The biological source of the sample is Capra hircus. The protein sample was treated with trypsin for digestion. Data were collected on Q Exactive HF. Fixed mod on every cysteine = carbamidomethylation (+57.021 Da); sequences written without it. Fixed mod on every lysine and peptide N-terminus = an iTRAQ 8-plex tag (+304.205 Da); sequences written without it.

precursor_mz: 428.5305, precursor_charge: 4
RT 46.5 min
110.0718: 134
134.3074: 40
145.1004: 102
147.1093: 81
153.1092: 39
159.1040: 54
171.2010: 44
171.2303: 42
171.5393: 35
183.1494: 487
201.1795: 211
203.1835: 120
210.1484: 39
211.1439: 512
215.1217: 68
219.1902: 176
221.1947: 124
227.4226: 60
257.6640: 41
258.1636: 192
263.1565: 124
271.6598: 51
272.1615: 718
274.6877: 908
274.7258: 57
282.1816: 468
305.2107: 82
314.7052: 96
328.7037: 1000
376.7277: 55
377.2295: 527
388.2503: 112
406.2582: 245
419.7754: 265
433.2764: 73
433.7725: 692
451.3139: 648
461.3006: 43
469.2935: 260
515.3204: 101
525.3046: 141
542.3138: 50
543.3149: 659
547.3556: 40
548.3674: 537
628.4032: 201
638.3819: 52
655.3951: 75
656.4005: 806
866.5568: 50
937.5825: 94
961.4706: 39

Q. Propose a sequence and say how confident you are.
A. THLPLALLPK
Reliability: secure

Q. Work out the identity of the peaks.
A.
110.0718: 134 H immonium
134.3074: 40 unassigned
145.1004: 102 unassigned
147.1093: 81 unassigned
153.1092: 39 unassigned
159.1040: 54 unassigned
171.2010: 44 unassigned
171.2303: 42 unassigned
171.5393: 35 unassigned
183.1494: 487 LP-CO internal
201.1795: 211 unassigned
203.1835: 120 unassigned
210.1484: 39 unassigned
211.1439: 512 LP internal
215.1217: 68 unassigned
219.1902: 176 unassigned
221.1947: 124 unassigned
227.4226: 60 unassigned
257.6640: 41 unassigned
258.1636: 192 unassigned
263.1565: 124 b2-H2O++
271.6598: 51 unassigned
272.1615: 718 b2++
274.6877: 908 y2++
274.7258: 57 unassigned
282.1816: 468 PLA internal
305.2107: 82 whole tag
314.7052: 96 unassigned
328.7037: 1000 b3++
376.7277: 55 unassigned
377.2295: 527 b4++
388.2503: 112 unassigned
406.2582: 245 b1
419.7754: 265 unassigned
433.2764: 73 unassigned
433.7725: 692 b5++
451.3139: 648 y1
461.3006: 43 unassigned
469.2935: 260 b6++
515.3204: 101 a2
525.3046: 141 b2-H2O
542.3138: 50 unassigned
543.3149: 659 b2
547.3556: 40 unassigned
548.3674: 537 y2
628.4032: 201 a3
638.3819: 52 unassigned
655.3951: 75 unassigned
656.4005: 806 b3
866.5568: 50 unassigned
937.5825: 94 unassigned
961.4706: 39 unassigned

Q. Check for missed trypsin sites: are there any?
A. No missed sites.

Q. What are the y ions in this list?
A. y1 and y2.